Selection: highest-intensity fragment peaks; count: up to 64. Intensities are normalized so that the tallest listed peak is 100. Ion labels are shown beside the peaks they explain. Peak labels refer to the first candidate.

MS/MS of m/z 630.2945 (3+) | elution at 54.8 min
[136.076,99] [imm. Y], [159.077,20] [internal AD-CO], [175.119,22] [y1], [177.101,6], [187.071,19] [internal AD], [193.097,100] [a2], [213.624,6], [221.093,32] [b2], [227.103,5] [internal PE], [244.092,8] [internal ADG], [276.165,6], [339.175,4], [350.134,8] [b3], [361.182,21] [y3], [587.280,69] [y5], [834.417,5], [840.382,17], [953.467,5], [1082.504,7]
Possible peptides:
  GYEIPRADGDLDPEGER (90%)
Modifications: none | Precursor mass error: +0.9 ppm | Cleavages seen: 5 of 16

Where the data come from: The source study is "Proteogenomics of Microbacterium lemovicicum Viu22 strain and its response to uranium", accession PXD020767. The specimen is from Microbacterium sp. LEw-1055. Experimental condition: strain: Viu22. The enzyme used for digestion was trypsin. Recorded on Q Exactive HF.